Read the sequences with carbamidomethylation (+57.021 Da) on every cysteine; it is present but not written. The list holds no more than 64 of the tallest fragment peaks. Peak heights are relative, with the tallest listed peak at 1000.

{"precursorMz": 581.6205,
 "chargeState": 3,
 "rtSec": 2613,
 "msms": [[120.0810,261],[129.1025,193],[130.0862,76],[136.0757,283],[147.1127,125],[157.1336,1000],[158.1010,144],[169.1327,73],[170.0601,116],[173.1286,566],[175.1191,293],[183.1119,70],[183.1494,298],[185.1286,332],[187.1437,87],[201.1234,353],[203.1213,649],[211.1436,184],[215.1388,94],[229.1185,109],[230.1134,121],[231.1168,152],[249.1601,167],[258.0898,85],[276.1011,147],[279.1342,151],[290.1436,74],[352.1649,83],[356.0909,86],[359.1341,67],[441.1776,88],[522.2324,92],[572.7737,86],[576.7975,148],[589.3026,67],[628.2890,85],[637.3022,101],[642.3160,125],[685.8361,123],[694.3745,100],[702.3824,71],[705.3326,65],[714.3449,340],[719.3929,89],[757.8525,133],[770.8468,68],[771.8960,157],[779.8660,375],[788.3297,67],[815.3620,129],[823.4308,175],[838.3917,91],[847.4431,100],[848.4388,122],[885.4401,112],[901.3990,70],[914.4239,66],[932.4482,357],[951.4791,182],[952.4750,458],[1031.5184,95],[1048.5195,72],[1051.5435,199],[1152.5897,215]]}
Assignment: AIMGSMTVEEIYKDR 0.99
PTMs: none; Elemental formula: C74H123N19O25S2; Monoisotopic mass: 1741.8379 Da; Mass error: +1.0 ppm; Matched intensity: 39%; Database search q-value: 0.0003; From protein: Band 7 domain-containing protein (PSYICH_LOCUS507, A0A9P0CGR8); Residues: 113-127; Residues whose order the peaks leave open: A1-I2, E10-K13
Identified fragments: 175.1191 y(1), 290.1436 y(2), 823.4308 y(6), 952.4750 y(7), 1051.5435 y(8), 1152.5897 y(9), 576.7975 y(9)^2, 642.3160 y(10)^2, 685.8361 y(11)^2, 714.3449 y(12)^2, 779.8660 y(13)^2, 185.1286 b(2), 157.1336 a(2), 258.0898 MGS-H2O internal, 276.1011 MGS internal, 136.0757 immonium Y

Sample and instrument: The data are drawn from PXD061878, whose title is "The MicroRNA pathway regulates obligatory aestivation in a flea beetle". Origin (species): Psylliodes chrysocephalus. The sample: material: whole body, adult females (pool of 4). Proteins were subjected to digestion with trypsin. Mass spectrometer Q Exactive, fragmentation HCD.